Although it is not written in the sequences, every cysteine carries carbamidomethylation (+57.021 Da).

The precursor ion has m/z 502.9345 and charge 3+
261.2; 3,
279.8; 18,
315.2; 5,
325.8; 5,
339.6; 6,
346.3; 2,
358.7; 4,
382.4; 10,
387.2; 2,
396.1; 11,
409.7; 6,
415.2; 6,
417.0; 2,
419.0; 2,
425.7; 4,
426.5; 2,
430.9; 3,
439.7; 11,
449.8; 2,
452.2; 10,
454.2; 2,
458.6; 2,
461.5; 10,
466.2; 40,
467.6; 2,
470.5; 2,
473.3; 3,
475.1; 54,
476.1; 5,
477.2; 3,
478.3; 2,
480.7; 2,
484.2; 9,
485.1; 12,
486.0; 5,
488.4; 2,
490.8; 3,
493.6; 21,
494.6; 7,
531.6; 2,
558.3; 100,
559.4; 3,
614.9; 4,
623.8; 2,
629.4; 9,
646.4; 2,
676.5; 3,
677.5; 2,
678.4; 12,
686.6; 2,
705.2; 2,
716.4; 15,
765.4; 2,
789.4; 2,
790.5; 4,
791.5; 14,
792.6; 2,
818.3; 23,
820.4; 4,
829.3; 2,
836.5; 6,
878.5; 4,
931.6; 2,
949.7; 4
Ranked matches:
  AAGHQ[Deamidated]VILSAPAENK | 0.95
Mods: deamidation on Q5
Formula: C65H107N19O22
Monoisotopic mass: 1505.7838 Da
Mass error: -1.4 ppm
Bonds covered: 6 of 14
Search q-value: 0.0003
Measured neutral mass: 1505.782 Da
Identified fragments: y2 at 261.2, y5²⁺ at 279.8, y6²⁺ at 315.2, y7²⁺ at 358.7, b8²⁺ at 396.1, y8²⁺ at 415.2, b9²⁺ at 439.7, b5 at 466.2, b10²⁺ at 475.1, y5 at 558.3, y6 at 629.4, b7 at 678.4, y7 at 716.4, b8 at 791.5, b8+i at 792.6, b9 at 878.5, b10 at 949.7

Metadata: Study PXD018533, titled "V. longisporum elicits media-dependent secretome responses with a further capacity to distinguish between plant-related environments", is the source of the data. Source organism: Verticillium longisporum. Sample conditions: strain: Vl43; material: culture supernatant (exoproteome); medium: simulated xylem medium; time: 4 days in test medium after 4 days pre-culture. The proteins were cleaved with trypsin. The measurements used LTQ Orbitrap Velos as the mass spectrometer and CID for fragmentation. The fragment scans are low resolution (about ±0.5 m/z).